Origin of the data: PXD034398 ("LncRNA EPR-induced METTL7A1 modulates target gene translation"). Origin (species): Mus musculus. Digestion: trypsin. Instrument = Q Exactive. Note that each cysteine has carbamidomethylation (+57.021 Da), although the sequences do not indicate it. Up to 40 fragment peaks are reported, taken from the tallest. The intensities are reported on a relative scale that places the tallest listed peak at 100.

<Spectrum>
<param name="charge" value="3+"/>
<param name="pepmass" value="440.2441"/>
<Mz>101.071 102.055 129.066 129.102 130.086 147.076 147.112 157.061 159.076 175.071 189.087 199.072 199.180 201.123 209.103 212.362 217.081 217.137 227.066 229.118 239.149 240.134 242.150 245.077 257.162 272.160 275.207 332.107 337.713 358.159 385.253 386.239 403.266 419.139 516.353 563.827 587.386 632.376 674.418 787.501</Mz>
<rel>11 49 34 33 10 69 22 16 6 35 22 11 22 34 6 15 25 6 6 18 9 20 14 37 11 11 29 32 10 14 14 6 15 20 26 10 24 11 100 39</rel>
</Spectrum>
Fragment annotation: immonium Q (101.071); immonium E (102.055); y1-H2O (129.102); y1-NH3 (130.086); a2 (147.076); y1 (147.112); b2-H2O (157.061); internal-SA (159.076); b2 (175.071); internal-SE-CO (189.087); internal-SE-H2O (199.072); internal-LS (201.123); internal-SE (217.081); internal-ED-H2O (227.066); internal-DL (229.118); internal-LQ (242.150); internal-ED (245.077); internal-QK (257.162); internal-LSA (272.160); y2 (275.207); internal-SED (332.107); y6^2+ (337.713); internal-EDL (358.159); y7-H2O^2+ (385.253); y3-NH3 (386.239); y3 (403.266); b4 (419.139); y4 (516.353); y10-H2O^2+ (563.827); y5 (587.386); y6 (674.418); y7 (787.501)
Top candidate: SSEDLLSALQKK
Confidence in the match: very strong
Mods: none; Monoisotopic mass: 1317.7140 Da; Mass error: -2.7 ppm; Share of listed intensity explained: 86%; Bonds covered: 9 of 11; Neutral mass: 1317.710 Da